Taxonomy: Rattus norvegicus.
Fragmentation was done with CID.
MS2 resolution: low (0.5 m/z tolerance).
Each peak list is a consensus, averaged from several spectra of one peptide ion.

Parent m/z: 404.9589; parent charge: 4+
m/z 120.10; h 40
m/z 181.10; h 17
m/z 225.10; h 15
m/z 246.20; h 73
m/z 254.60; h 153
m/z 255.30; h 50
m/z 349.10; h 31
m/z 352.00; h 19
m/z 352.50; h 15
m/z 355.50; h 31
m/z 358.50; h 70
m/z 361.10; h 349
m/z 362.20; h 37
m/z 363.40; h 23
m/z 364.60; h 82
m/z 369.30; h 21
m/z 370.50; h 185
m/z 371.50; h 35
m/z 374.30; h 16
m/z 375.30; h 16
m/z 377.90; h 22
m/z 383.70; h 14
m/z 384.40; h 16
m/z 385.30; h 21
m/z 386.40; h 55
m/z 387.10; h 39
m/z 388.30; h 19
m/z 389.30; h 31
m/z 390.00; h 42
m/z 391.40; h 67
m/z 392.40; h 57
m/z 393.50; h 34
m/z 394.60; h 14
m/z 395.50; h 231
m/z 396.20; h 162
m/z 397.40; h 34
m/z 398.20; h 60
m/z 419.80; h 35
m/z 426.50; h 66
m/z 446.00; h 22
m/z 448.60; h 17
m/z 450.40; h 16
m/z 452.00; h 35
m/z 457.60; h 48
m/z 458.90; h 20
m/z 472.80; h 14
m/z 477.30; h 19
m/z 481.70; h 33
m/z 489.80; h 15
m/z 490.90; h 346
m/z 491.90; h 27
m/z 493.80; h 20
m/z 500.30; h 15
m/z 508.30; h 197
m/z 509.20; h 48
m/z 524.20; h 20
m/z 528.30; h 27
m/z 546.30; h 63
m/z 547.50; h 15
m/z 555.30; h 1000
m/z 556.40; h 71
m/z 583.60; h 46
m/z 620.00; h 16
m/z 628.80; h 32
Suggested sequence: HNGSLFQETAASKAR - probable
Modified residues: none
Chemical formula: C68H109N23O23
Theoretical neutral mass: 1615.8067 Da
Peak assignments:
m/z 120.10; h 40; ion Imm-F
m/z 181.10; h 17; ion ?
m/z 225.10; h 15; ion ?
m/z 246.20; h 73; ion y2
m/z 254.60; h 153; ion ?
m/z 255.30; h 50; ion ?
m/z 349.10; h 31; ion ?
m/z 352.00; h 19; ion ?
m/z 352.50; h 15; ion ?
m/z 355.50; h 31; ion ?
m/z 358.50; h 70; ion ?
m/z 361.10; h 349; ion ?
m/z 362.20; h 37; ion ?
m/z 363.40; h 23; ion ?
m/z 364.60; h 82; ion y10-H2O^3+ or y10-NH3^3+
m/z 369.30; h 21; ion ?
m/z 370.50; h 185; ion y10^3+
m/z 371.50; h 35; ion ?
m/z 374.30; h 16; ion ?
m/z 375.30; h 16; ion ?
m/z 377.90; h 22; ion ?
m/z 383.70; h 14; ion ?
m/z 384.40; h 16; ion ?
m/z 385.30; h 21; ion ?
m/z 386.40; h 55; ion ?
m/z 387.10; h 39; ion ?
m/z 388.30; h 19; ion ?
m/z 389.30; h 31; ion ?
m/z 390.00; h 42; ion ?
m/z 391.40; h 67; ion ?
m/z 392.40; h 57; ion ?
m/z 393.50; h 34; ion ?
m/z 394.60; h 14; ion ?
m/z 395.50; h 231; ion ?
m/z 396.20; h 162; ion b4
m/z 397.40; h 34; ion b4 M+1
m/z 398.20; h 60; ion ?
m/z 419.80; h 35; ion ?
m/z 426.50; h 66; ion ?
m/z 446.00; h 22; ion ?
m/z 448.60; h 17; ion ?
m/z 450.40; h 16; ion ?
m/z 452.00; h 35; ion ?
m/z 457.60; h 48; ion ?
m/z 458.90; h 20; ion ?
m/z 472.80; h 14; ion ?
m/z 477.30; h 19; ion ?
m/z 481.70; h 33; ion ?
m/z 489.80; h 15; ion ?
m/z 490.90; h 346; ion ?
m/z 491.90; h 27; ion ?
m/z 493.80; h 20; ion ?
m/z 500.30; h 15; ion ?
m/z 508.30; h 197; ion ?
m/z 509.20; h 48; ion ?
m/z 524.20; h 20; ion ?
m/z 528.30; h 27; ion ?
m/z 546.30; h 63; ion ?
m/z 547.50; h 15; ion ?
m/z 555.30; h 1000; ion ?
m/z 556.40; h 71; ion ?
m/z 583.60; h 46; ion ?
m/z 620.00; h 16; ion ?
m/z 628.80; h 32; ion ?